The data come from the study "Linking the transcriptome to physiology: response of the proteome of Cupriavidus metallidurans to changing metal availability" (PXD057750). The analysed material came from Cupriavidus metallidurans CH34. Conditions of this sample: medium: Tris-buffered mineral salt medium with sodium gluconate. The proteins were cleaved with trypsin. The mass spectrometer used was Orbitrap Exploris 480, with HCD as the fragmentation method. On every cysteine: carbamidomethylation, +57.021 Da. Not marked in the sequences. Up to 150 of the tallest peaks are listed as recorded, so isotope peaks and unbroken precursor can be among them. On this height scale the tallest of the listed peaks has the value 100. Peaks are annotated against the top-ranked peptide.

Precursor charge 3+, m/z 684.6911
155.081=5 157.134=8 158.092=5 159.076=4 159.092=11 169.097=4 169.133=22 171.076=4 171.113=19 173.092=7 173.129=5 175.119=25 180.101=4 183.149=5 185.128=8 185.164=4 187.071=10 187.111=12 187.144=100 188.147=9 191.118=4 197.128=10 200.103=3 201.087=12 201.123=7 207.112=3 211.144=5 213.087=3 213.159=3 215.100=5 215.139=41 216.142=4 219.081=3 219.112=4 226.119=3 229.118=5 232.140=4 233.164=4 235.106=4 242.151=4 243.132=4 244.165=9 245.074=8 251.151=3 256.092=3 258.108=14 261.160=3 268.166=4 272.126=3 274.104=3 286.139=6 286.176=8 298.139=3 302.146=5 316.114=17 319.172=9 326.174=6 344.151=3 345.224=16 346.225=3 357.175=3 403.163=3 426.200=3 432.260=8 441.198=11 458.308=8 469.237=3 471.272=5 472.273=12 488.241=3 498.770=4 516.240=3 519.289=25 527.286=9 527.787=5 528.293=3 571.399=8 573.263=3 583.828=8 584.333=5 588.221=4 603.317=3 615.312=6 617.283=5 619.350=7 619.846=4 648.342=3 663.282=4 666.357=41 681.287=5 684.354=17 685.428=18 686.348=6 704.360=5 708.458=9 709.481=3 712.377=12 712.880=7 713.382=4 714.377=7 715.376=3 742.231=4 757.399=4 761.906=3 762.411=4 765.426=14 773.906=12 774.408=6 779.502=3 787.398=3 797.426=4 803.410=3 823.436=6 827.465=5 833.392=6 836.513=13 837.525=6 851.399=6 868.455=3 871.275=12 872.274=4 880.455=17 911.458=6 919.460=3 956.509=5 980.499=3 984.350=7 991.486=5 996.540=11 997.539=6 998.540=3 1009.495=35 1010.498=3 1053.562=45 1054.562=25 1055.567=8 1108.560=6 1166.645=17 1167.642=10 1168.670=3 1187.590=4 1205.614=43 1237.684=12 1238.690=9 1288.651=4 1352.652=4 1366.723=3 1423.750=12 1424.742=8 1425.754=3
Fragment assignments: 175.119 y1, 345.224 y3, 458.308 y4, 571.399 y5, 708.458 y6, 836.513 y8, 996.540 y9, 498.770 y9^2, 1053.562 y10, 527.286 y10^2, 1166.645 y11, 583.828 y11^2, 1237.684 y12, 619.350 y12^2, 1366.723 y13, 1423.750 y14, 712.377 y14^2, 761.906 y15^2, 919.460 y18^2, 215.139 b2, 286.176 b3, 158.092 y1-NH3, 197.128 b2-H2O, 268.166 b3-H2O, 187.144 a2, 242.151 ALG internal, 258.108 GEA internal, 272.126 DVG internal, 286.139 VGE internal, 316.114 AED internal, 357.175 VGEA internal, 188.147 a2 isotope, 216.142 b2 isotope, 346.225 y3 isotope, 527.787 y10^2 isotope, 528.293 y10^2 2nd isotope, 584.333 y11^2 isotope, 619.846 y12^2 isotope, 712.880 y14^2 isotope, 713.382 y14^2 2nd isotope, 762.411 y15^2 isotope, 997.539 y9 isotope, 998.540 y9 2nd isotope, 1054.562 y10 isotope, 1055.567 y10 2nd isotope, 1167.642 y11 isotope, 1238.690 y12 isotope, 1424.742 y14 isotope, 1425.754 y14 2nd isotope
Proposed peptide: TLAEDVGEALGCGAHLIGLR, probability 99%
Modified residues: only the fixed ones | Monoisotopic mass: 2051.0470 Da | Mass error: +2.2 ppm | Explained intensity: 44% | Backbone bonds with an ion: 15 of 19 | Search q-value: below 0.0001 | Protein: tRNA pseudouridine synthase B (truB, Q1LLR8) | Location: 190-209 | Measured neutral mass: 2051.051 Da | Residues whose order the peaks leave open: T1-L2, E4-D5, G13-A14, G18-L19